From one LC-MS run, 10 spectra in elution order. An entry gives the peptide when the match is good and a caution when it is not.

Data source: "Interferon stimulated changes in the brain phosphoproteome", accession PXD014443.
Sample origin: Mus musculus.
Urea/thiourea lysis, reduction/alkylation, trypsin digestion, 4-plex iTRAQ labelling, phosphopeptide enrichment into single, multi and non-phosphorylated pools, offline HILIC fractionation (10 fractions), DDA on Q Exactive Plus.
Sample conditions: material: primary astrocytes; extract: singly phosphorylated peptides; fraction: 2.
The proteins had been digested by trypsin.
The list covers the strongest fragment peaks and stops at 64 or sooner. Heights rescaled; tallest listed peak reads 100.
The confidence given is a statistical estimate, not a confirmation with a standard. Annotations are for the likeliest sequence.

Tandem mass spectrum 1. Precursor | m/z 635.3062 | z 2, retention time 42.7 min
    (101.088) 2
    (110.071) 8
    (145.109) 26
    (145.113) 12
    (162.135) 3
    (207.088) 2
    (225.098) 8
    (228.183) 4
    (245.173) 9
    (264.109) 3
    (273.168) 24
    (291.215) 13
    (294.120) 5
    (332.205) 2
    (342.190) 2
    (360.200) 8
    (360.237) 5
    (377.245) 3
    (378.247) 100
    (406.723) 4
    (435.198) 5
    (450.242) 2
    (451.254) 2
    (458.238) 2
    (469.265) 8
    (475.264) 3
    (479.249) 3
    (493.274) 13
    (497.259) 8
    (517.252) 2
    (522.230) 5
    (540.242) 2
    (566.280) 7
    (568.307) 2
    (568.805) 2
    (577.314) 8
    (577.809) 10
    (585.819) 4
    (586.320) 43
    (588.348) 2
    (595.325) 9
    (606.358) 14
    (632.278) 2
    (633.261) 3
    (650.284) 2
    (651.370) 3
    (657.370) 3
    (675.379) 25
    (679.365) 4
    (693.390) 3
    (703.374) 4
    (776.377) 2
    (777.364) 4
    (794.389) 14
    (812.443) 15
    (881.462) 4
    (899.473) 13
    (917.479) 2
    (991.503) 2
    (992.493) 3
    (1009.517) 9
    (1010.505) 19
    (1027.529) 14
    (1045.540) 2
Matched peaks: 110.071 -> imm. H, 145.109 -> tag ion, 207.088 -> internal SH-18, 225.098 -> internal SH, 245.173 -> a(1), 273.168 -> b(1), 291.215 -> y(1), 332.205 -> a(2), 342.190 -> b(2)-18, 360.200 -> b(2), 360.237 -> y(2)-18, 378.247 -> y(2), 406.723 -> y(6)-98(2+), 450.242 -> y(7)-98(2+), 469.265 -> a(3), 475.264 -> y(3)-18, 479.249 -> b(3)-18, 493.274 -> y(3), 497.259 -> b(3), 566.280 -> b(4)-98, 586.320 -> parent-98(2+), 588.348 -> y(4)-18, 606.358 -> y(4), 675.379 -> y(5)-98, 679.365 -> b(5)-98, 794.389 -> b(6)-98, 812.443 -> y(6)-98, 899.473 -> y(7)-98
Proposed sequence: (itraq4)-QSHS(ph)LDSK(itraq4)
Confidence: 0.99
Modified residues: an iTRAQ 4-plex tag on the N-terminus, phosphorylation on S4 and an iTRAQ 4-plex tag on K8
Matched intensity: 70%
Protein's organism: Mus musculus

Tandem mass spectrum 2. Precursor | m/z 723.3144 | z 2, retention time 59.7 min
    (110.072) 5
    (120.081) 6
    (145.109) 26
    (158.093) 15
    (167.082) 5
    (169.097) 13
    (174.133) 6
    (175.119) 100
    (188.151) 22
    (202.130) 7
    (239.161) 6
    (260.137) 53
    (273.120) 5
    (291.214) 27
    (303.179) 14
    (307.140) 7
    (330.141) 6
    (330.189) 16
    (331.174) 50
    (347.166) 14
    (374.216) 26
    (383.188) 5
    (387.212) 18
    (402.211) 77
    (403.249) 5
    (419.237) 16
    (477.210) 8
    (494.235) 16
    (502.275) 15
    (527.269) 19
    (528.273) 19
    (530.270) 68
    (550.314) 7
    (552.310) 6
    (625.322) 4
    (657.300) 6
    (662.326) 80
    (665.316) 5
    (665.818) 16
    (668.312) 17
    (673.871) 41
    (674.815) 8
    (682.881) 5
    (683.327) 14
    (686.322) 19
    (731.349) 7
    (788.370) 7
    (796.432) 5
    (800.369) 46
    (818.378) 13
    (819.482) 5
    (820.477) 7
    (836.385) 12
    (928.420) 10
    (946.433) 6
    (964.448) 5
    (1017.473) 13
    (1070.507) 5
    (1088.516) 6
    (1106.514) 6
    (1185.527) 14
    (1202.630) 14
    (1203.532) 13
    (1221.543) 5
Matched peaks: 120.081 -> imm. F, 145.109 -> tag ion, 158.093 -> y(1)-17, 169.097 -> internal PA, 175.119 -> y(1), 260.137 -> b(1), 273.120 -> y(2)-17, 303.179 -> a(2), 330.141 -> y(3)-17, 331.174 -> b(2), 347.166 -> y(3), 374.216 -> a(3), 402.211 -> b(3), 477.210 -> y(4)-17, 494.235 -> y(4), 502.275 -> a(4), 530.270 -> b(4), 662.326 -> y(6), 686.322 -> b(6)-98, 731.349 -> y(7)-98, 818.378 -> y(8)-98, 946.433 -> y(9)-98, 1017.473 -> y(10)-98, 1088.516 -> y(11)-98
Proposed sequence: (itraq4)-DAAQSS(ph)PAFGDR
Confidence: 0.95
Modified residues: an iTRAQ 4-plex tag on the N-terminus and phosphorylation on S6
Matched intensity: 58%
Protein's organism: Mus musculus

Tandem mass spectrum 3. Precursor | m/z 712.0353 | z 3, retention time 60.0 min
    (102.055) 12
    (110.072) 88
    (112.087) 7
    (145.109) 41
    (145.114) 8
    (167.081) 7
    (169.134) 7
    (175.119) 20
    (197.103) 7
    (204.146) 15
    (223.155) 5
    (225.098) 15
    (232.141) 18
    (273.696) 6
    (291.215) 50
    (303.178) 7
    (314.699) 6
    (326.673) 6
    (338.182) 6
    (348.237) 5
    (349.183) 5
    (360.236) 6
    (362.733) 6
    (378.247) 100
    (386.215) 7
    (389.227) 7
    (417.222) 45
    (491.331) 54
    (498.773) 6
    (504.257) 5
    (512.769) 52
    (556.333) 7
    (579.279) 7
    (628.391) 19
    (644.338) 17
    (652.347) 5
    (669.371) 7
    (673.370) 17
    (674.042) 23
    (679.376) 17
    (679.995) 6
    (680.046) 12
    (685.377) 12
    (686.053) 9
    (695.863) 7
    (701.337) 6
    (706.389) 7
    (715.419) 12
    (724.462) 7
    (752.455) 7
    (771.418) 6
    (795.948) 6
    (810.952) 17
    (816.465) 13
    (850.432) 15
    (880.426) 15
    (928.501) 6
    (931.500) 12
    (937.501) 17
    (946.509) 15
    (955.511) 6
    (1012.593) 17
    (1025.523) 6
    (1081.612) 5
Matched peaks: 110.072 -> imm. H, 112.087 -> imm. R-17, 145.109 -> tag ion, 197.103 -> internal SH-28, 204.146 -> a(1), 225.098 -> internal SH, 232.141 -> b(1), 291.215 -> y(1), 303.178 -> b(2), 314.699 -> y(4)(2+), 338.182 -> internal SHI, 360.236 -> y(2)-18, 378.247 -> y(2), 386.215 -> b(6)(2+), 389.227 -> a(3), 417.222 -> b(3), 491.331 -> y(3), 512.769 -> b(9)-98(2+), 628.391 -> y(4), 679.376 -> parent-98(3+), 701.337 -> b(12)-18(2+), 715.419 -> y(5), 771.418 -> b(6), 816.465 -> y(6), 850.432 -> y(14)-18(2+), 937.501 -> b(8)-18, 955.511 -> b(8), 1012.593 -> y(8), 1081.612 -> y(9)-98
Proposed sequence: (itraq4)-SANPTRPSS(ph)PVTSHISK(itraq4)
Confidence: 0.98
Modified residues: an iTRAQ 4-plex tag on the N-terminus, phosphorylation on S9 and an iTRAQ 4-plex tag on K17
Matched intensity: 67%
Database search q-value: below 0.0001
Protein's organism: Mus musculus

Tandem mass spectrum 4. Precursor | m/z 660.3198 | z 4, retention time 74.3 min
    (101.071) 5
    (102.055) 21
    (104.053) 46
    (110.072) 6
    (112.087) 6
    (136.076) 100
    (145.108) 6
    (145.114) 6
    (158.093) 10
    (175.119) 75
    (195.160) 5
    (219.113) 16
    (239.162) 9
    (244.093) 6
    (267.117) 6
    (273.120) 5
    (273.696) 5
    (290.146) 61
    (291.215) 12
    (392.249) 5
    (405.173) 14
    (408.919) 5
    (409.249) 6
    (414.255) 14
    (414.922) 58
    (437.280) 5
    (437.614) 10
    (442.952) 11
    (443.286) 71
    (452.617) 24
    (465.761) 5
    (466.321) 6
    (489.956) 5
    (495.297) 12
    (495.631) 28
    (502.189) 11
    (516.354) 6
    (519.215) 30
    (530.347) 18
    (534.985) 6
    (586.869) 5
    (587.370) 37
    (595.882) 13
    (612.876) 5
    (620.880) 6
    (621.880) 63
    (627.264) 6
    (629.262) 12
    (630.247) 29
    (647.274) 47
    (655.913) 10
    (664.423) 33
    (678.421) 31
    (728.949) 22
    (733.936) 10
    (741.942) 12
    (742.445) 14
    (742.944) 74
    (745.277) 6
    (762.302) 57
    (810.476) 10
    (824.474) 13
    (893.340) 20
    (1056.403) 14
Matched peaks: 101.071 -> imm. Q, 102.055 -> imm. E, 104.053 -> imm. M, 112.087 -> imm. R-17, 136.076 -> imm. Y, 145.108 -> tag ion, 158.093 -> y(1)-17, 175.119 -> y(1), 244.093 -> internal DQ, 273.120 -> y(2)-17, 290.146 -> y(2), 405.173 -> y(3), 466.321 -> b(4)(2+), 502.189 -> y(4)-17, 519.215 -> y(4), 530.347 -> b(5)(2+), 587.370 -> b(6)(2+), 621.880 -> b(7)-98(2+), 629.262 -> y(5)-18, 630.247 -> y(5)-17, 647.274 -> y(5), 678.421 -> b(8)-98(2+), 742.944 -> b(9)-98(2+), 745.277 -> y(6)-17, 762.302 -> y(6), 824.474 -> b(10)-98(2+), 893.340 -> y(7), 1056.403 -> y(8)
Proposed sequence: (itraq4)-K(itraq4)LEK(itraq4)QNS(ph)LEYMDQNDDR
Confidence: 0.99
Modified residues: an iTRAQ 4-plex tag on the N-terminus, an iTRAQ 4-plex tag on K1, an iTRAQ 4-plex tag on K4 and phosphorylation on S7
Matched intensity: 63%
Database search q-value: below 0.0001
Protein's organism: Mus musculus

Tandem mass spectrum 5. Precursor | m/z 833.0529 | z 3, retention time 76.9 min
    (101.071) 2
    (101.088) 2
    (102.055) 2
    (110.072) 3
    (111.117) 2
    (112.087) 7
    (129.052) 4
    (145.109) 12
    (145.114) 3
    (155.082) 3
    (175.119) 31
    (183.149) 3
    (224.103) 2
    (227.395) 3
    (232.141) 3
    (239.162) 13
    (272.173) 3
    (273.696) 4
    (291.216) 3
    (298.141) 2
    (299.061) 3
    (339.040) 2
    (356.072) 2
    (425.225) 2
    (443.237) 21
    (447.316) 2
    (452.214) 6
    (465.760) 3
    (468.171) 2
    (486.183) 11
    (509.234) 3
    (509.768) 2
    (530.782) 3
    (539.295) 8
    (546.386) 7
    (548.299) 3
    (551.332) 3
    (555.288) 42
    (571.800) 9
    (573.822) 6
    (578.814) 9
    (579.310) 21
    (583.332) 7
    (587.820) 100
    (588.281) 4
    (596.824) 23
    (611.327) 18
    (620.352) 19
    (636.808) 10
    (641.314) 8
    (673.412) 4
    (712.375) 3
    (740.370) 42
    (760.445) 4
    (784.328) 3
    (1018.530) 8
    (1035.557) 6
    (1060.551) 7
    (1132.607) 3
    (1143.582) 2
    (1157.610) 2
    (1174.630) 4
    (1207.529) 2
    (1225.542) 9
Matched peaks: 102.055 -> imm. E, 112.087 -> imm. R-17, 145.109 -> tag ion, 155.082 -> internal GP, 175.119 -> y(1), 232.141 -> b(1), 298.141 -> internal PAE, 425.225 -> b(4)-18, 443.237 -> b(4), 452.214 -> internal PGPAE, 486.183 -> internal PGSED, 539.295 -> y(10)-98(2+), 551.332 -> internal PPLSR, 555.288 -> y(5), 583.332 -> a(6), 587.820 -> y(11)-98(2+), 588.281 -> y(10)(2+), 611.327 -> b(6), 636.808 -> y(11)(2+), 712.375 -> a(7), 740.370 -> b(7), 1174.630 -> y(11)-98, 1207.529 -> b(12)-18, 1225.542 -> b(12)
Proposed sequence: (itraq4)-SGPGPAEPGSEDPPLSRS(ph)PGPER
Confidence: 0.85
Competing matches: (itraq4)-SGPGPAEPGSEDPPLS(ph)RSPGPER, probability 0.05
Modified residues: an iTRAQ 4-plex tag on the N-terminus and phosphorylation on S18
Matched intensity: 62%
Protein's organism: Mus musculus

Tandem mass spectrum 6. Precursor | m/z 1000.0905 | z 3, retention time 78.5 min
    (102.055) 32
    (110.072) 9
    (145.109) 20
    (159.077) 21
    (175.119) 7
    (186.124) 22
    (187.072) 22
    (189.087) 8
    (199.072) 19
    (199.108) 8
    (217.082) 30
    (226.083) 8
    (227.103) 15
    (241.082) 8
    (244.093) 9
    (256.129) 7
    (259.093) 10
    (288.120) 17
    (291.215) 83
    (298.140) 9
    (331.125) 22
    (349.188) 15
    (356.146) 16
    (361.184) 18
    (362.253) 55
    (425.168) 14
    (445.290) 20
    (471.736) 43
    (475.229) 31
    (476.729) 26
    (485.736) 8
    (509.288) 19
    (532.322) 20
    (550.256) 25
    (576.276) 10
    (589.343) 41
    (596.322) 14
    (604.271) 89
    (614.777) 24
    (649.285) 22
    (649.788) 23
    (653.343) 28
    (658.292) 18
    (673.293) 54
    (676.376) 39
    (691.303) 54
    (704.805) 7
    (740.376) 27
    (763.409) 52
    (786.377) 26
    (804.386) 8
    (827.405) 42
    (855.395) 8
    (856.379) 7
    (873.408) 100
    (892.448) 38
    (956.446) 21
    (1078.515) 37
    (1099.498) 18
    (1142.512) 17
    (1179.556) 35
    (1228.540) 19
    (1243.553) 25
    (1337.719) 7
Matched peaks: 102.055 -> imm. E, 145.109 -> tag ion, 159.077 -> internal TG, 187.072 -> internal GE, 189.087 -> internal ES-28, 199.072 -> internal ES-18, 199.108 -> internal PE-28, 217.082 -> internal ES, 226.083 -> internal EN-18, 227.103 -> internal PE, 241.082 -> internal EE-18, 244.093 -> internal EN, 259.093 -> internal EE, 288.120 -> internal TGE, 291.215 -> y(1), 331.125 -> internal NES, 356.146 -> internal PEE, 361.184 -> b(2), 362.253 -> y(2), 445.290 -> y(3)-64, 475.229 -> b(3), 509.288 -> y(3), 532.322 -> y(4)-64, 576.276 -> a(4), 589.343 -> y(5)-64, 596.322 -> y(4), 604.271 -> b(4), 653.343 -> y(5), 673.293 -> b(5)-18, 676.376 -> y(6)-64, 691.303 -> b(5), 740.376 -> y(6), 763.409 -> y(7)-64, 786.377 -> b(6)-18, 804.386 -> b(6), 827.405 -> y(7), 873.408 -> b(7)-98, 892.448 -> y(8)-64, 956.446 -> y(8), 1078.515 -> y(10)-64, 1099.498 -> b(9)-98, 1142.512 -> y(10), 1179.556 -> y(11)-64, 1228.540 -> b(10)-98, 1243.553 -> y(11)
Proposed sequence: (itraq4)-SENESLS(ph)PEESENVTGEESSGSM(ox)AK(itraq4)
Confidence: 0.99
Modified residues: an iTRAQ 4-plex tag on the N-terminus, phosphorylation on S7, oxidation on M23 and an iTRAQ 4-plex tag on K25
Matched intensity: 81%
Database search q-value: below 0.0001
Protein's organism: Mus musculus

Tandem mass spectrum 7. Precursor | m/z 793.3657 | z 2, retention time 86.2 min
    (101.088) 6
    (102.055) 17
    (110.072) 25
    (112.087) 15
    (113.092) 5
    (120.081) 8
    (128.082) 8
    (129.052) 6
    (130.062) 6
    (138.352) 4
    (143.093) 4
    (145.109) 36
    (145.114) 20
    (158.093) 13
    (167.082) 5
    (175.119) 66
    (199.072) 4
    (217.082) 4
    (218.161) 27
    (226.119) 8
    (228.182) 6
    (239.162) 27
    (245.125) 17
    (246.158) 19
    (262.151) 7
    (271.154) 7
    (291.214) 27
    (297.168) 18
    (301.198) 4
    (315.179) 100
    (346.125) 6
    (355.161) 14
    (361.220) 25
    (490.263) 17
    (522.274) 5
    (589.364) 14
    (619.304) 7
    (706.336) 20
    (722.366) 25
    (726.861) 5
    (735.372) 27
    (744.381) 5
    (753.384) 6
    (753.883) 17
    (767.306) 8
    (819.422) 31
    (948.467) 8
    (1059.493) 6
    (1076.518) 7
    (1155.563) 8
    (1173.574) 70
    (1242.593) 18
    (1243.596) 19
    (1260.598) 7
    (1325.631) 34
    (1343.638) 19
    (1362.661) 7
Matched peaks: 102.055 -> imm. E, 112.087 -> imm. R-17, 145.109 -> tag ion, 158.093 -> y(1)-17, 175.119 -> y(1), 199.072 -> internal SE-18, 217.082 -> internal SE, 218.161 -> a(1), 226.119 -> internal PQ, 245.125 -> y(2)-17, 246.158 -> b(1), 262.151 -> y(2), 315.179 -> b(2)-98, 346.125 -> internal SEE, 355.161 -> internal PQE, 361.220 -> y(3), 490.263 -> y(4), 619.304 -> y(5), 706.336 -> y(6), 744.381 -> parent-98(2+), 767.306 -> b(5), 819.422 -> y(7), 948.467 -> y(8), 1059.493 -> y(9)-17, 1076.518 -> y(9), 1155.563 -> y(10)-18, 1173.574 -> y(10), 1242.593 -> y(11)-98, 1243.596 -> y(11)-98+i
Proposed sequence: (itraq4)-TS(ph)PQELSEEVSR
Confidence: 0.99
Modified residues: an iTRAQ 4-plex tag on the N-terminus and phosphorylation on S2
Matched intensity: 63%
Protein's organism: Mus musculus

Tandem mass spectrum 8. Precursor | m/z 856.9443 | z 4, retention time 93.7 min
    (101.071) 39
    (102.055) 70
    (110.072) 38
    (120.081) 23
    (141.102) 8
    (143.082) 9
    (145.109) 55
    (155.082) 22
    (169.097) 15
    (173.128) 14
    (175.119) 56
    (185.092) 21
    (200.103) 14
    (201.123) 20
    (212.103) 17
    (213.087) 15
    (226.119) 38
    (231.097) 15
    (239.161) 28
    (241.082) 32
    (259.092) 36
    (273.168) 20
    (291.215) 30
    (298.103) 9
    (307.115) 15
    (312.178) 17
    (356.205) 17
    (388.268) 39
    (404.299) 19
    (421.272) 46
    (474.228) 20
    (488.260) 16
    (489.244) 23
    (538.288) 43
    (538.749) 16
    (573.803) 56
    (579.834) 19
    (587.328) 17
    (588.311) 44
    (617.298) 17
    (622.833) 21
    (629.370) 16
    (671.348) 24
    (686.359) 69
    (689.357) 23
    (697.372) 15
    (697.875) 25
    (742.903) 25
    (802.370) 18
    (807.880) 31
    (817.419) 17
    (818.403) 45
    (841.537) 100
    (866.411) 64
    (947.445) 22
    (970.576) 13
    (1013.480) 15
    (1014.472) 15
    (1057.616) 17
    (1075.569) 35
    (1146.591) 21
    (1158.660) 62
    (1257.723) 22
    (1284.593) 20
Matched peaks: 101.071 -> imm. Q, 102.055 -> imm. E, 145.109 -> tag ion, 291.215 -> y(1), 356.205 -> b(2)-18, 388.268 -> y(2), 421.272 -> y(6)(2+), 538.288 -> b(7)(2+), 573.803 -> b(8)(2+), 579.834 -> y(9)(2+), 587.328 -> internal QDK(itraq4)A, 617.298 -> b(4), 629.370 -> y(10)(2+), 686.359 -> b(10)(2+), 742.903 -> b(11)(2+), 841.537 -> y(6), 970.576 -> y(7), 1057.616 -> y(8), 1075.569 -> b(7), 1146.591 -> b(8), 1158.660 -> y(9), 1257.723 -> y(10)
Proposed sequence: (itraq4)-TQQDK(itraq4)ADAPQIQS(ph)STSLVTSEPVTRPK(itraq4)
Confidence: 0.25
Competing matches: (itraq4)-TQQDK(itraq4)ADAPQIQSS(ph)TSLVTSEPVTRPK(itraq4), probability 0.25; (itraq4)-TQQDK(itraq4)ADAPQIQSSTS(ph)LVTSEPVTRPK(itraq4), probability 0.20; (itraq4)-TQQDK(itraq4)ADAPQIQSST(ph)SLVTSEPVTRPK(itraq4), probability 0.15

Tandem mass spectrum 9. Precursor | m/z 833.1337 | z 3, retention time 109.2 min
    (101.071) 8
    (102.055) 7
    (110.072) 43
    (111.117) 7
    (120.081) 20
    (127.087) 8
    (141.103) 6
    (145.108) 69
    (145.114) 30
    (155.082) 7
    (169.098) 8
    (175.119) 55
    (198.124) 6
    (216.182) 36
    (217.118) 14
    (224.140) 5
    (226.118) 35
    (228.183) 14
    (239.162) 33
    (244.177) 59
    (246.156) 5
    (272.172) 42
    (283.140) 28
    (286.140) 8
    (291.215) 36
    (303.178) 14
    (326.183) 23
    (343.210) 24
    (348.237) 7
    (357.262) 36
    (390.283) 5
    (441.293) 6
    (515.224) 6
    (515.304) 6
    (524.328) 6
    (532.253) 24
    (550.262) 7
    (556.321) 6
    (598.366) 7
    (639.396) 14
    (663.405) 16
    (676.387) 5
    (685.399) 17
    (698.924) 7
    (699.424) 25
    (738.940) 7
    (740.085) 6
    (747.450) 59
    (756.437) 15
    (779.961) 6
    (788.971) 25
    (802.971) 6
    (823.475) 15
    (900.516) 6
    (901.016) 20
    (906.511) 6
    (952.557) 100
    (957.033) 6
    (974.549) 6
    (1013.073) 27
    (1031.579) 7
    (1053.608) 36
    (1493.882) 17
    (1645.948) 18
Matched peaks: 101.071 -> imm. Q, 127.087 -> internal GP-28, 141.103 -> internal PA-28, 145.108 -> tag ion, 155.082 -> internal GP, 169.098 -> internal PA, 175.119 -> y(1), 198.124 -> internal PQ-28, 216.182 -> a(1), 226.118 -> internal PQ, 244.177 -> b(1), 246.156 -> y(2), 283.140 -> internal PQG, 326.183 -> y(3)-17, 343.210 -> y(3), 357.262 -> b(2), 441.293 -> internal PAK(itraq4), 598.366 -> y(6), 639.396 -> b(5), 663.405 -> y(12)(2+), 685.399 -> y(7), 698.924 -> y(13)(2+), 738.940 -> y(14)-17(2+), 747.450 -> y(14)(2+), 756.437 -> y(8), 788.971 -> y(15)-98(2+), 823.475 -> b(7), 906.511 -> b(8)-98, 952.557 -> y(10), 1053.608 -> y(11), 1493.882 -> y(14)
Proposed sequence: (itraq4)-VLPQGPST(ph)PAK(itraq4)TPVASAALPAR
Confidence: 0.98
Modified residues: an iTRAQ 4-plex tag on the N-terminus, phosphorylation on T8 and an iTRAQ 4-plex tag on K11
Matched intensity: 61%
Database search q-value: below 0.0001
Protein's organism: Mus musculus

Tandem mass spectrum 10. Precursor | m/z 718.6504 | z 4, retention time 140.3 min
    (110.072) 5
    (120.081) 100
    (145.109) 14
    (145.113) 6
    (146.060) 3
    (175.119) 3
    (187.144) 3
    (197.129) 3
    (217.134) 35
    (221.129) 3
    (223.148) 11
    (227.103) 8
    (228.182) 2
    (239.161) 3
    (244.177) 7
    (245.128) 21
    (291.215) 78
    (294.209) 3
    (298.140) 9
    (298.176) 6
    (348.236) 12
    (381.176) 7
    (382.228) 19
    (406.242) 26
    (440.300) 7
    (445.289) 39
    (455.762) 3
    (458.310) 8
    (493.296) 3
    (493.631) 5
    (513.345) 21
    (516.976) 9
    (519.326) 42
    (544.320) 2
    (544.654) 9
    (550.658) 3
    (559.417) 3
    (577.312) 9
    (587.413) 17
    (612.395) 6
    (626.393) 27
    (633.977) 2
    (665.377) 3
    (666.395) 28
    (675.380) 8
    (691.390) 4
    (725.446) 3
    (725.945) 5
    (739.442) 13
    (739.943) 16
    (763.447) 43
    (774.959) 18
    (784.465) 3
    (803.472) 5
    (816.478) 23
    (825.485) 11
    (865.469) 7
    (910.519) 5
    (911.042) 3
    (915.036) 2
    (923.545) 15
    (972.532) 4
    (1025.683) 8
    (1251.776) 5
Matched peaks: 120.081 -> imm. F, 145.109 -> tag ion, 217.134 -> internal FP-28, 227.103 -> internal PE, 244.177 -> b(1), 245.128 -> internal FP, 291.215 -> y(1), 294.209 -> b(3)(2+), 298.140 -> internal PEA, 382.228 -> y(5)(2+), 406.242 -> y(2), 455.762 -> y(6)(2+), 513.345 -> b(6)-98(2+), 519.326 -> y(3), 559.417 -> a(3), 587.413 -> b(3), 626.393 -> b(8)-98(2+), 666.395 -> y(4), 675.380 -> b(8)(2+), 739.442 -> b(10)-98(2+), 739.943 -> b(10)-98(2+)+i, 763.447 -> y(5), 774.959 -> b(11)-98(2+), 825.485 -> b(12)-98(2+), 865.469 -> b(12)-18(2+), 910.519 -> y(6), 972.532 -> b(14)-18(2+), 1025.683 -> b(6)-98, 1251.776 -> b(8)-98
Proposed sequence: (itraq4)-VAK(itraq4)PK(itraq4)S(ph)PEPEATLTFPFLDK(itraq4)
Confidence: 0.99
Modified residues: an iTRAQ 4-plex tag on the N-terminus, an iTRAQ 4-plex tag on K3, an iTRAQ 4-plex tag on K5, phosphorylation on S6 and an iTRAQ 4-plex tag on K20
Matched intensity: 72%
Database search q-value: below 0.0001
Protein's organism: Mus musculus